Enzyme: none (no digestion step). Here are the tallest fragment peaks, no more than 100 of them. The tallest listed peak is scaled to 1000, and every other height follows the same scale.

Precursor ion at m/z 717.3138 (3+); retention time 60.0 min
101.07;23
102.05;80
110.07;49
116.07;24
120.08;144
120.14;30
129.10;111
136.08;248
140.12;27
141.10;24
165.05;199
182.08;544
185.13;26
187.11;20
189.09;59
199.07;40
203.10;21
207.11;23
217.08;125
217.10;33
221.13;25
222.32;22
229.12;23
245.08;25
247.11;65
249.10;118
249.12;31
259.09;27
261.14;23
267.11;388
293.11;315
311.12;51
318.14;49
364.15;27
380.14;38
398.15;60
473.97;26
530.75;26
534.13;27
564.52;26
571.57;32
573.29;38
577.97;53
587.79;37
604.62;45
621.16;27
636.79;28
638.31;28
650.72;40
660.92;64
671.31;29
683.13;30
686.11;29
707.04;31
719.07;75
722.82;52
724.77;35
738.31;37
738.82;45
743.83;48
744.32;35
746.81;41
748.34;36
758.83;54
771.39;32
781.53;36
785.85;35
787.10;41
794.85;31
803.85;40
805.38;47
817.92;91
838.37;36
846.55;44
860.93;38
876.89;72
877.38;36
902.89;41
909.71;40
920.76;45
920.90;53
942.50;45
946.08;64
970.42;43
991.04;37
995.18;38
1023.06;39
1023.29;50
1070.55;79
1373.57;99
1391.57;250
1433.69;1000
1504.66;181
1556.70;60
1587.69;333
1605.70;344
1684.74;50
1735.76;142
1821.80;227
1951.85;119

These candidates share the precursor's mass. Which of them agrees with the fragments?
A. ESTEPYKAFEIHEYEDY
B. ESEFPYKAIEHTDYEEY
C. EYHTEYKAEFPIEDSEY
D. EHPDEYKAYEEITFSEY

Option D. Matched ions (b and y): 3 for A, 3 for B, 5 for C and 9 for D.

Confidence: very high, 99%
Assigned peaks: 102.05 is a1, 110.07 is immonium H, 120.08 is immonium F, 136.08 is immonium Y, 182.08 is y1, 189.09 is internal SE-CO, 199.07 is internal SE-H2O, 217.08 is internal SE, 221.13 is internal TF-CO, 245.08 is internal DE, 249.10 is b2-H2O, 249.12 is internal TF, 259.09 is internal EE, 267.11 is b2, 293.11 is y2-H2O, 311.12 is y2, 364.15 is internal AYE, 380.14 is y3-H2O, 398.15 is y3, 743.83 is b12-H2O²⁺, 744.32 is b12-NH3²⁺, 876.89 is b14²⁺, 970.42 is b8, 1373.57 is b11-H2O, 1391.57 is b11, 1504.66 is b12, 1587.69 is b13-H2O, 1605.70 is b13, 1821.80 is b15-H2O